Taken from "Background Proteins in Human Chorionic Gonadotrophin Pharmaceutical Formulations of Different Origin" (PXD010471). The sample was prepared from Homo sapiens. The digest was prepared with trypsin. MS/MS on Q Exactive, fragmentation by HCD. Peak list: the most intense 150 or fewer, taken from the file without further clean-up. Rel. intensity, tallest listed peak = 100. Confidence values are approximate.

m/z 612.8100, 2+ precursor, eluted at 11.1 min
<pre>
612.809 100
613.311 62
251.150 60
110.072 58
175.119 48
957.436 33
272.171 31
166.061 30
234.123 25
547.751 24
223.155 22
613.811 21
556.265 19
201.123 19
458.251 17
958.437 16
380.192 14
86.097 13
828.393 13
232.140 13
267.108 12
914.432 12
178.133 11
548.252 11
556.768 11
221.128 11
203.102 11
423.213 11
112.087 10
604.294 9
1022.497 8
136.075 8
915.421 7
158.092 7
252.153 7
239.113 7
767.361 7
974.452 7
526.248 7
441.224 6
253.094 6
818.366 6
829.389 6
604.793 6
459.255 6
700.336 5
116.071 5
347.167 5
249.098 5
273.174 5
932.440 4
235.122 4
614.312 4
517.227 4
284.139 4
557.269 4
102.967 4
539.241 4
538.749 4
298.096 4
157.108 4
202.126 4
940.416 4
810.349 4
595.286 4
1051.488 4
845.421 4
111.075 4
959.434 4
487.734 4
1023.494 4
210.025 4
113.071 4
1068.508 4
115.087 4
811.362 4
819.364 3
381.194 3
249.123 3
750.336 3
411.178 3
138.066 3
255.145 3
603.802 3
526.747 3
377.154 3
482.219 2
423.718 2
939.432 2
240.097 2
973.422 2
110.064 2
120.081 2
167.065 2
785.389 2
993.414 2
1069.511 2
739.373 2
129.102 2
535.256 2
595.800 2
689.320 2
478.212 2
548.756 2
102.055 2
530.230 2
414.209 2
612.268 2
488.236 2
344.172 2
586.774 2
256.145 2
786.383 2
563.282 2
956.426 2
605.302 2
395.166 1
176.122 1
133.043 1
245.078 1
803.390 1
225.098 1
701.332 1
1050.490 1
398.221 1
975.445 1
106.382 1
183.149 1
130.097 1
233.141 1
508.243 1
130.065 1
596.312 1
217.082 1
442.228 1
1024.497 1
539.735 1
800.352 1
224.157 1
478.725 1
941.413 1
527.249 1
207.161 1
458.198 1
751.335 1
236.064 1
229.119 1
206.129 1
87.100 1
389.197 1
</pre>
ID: LHEQCRPWR [very strong, 99%]
Modified residues: none
Calculated mass: 1223.5982 Da
Precursor error: +5.9 ppm
Share of listed intensity explained: 66%
Cleavages seen: 5 of 8
Source protein: Folate receptor alpha (FOLR1, P15328)
Location: 53-61
Taxon: Homo sapiens
Neutral mass: 1223.605 Da
Order taken from the database: Q4-R6, P7-W8
Assigned peaks: immonium L/I 86.097; immonium L/I M+1 87.100; immonium E 102.055; immonium H 110.072; immonium H M+1 111.075; immonium R-NH3 112.087; y(1)-H2O+ 157.108; y(1)-NH3+ 158.092; y(1)+ 175.119; y(1)+ M+1 176.122; a(2)+ 223.155; a(2)+ M+1 224.157; HE-CO internal 239.113; HE-H2O internal 249.098; b(2)+ 251.150; b(2)+ M+1 252.153; PW-CO internal 256.145; HE internal 267.108; PW internal 284.139; y(2)-NH3+ 344.172; HEQ-H2O internal 377.154; b(3)+ 380.192; b(3)+ M+1 381.194; HEQ internal 395.166; y(6)++ 423.213; y(6)++ M+1 423.718; y(3)-NH3+ 441.224; y(3)-NH3+ M+1 442.228; y(3)+ 458.251; y(3)+ M+1 459.255; y(7)-H2O++ 478.725; y(7)++ 487.734; y(7)++ M+1 488.236; y(8)-NH3++ 547.751; y(8)-NH3++ M+1 548.252; y(8)-NH3++ M+2 548.756; y(8)++ 556.265; y(8)++ M+1 556.768; y(8)++ M+2 557.269; p-H2O++ 603.802; p-NH3++ 604.294; p-NH3++ M+1 604.793; p++ 612.809; p++ M+1 613.311; p++ M+2 613.811; p++ M+3 614.312; y(5)-NH3+ 700.336; b(6)-NH3+ 750.336; b(6)-NH3+ M+1 751.335; b(6)+ 767.361; y(6)-NH3+ 828.393; y(6)-NH3+ M+1 829.389; y(6)+ 845.421; y(7)-NH3+ 957.436; y(7)-NH3+ M+1 958.437; y(7)-NH3+ M+2 959.434; y(7)+ 974.452; a(8)+ 1022.497; a(8)+ M+1 1023.494; a(8)+ M+2 1024.497; b(8)+ 1050.490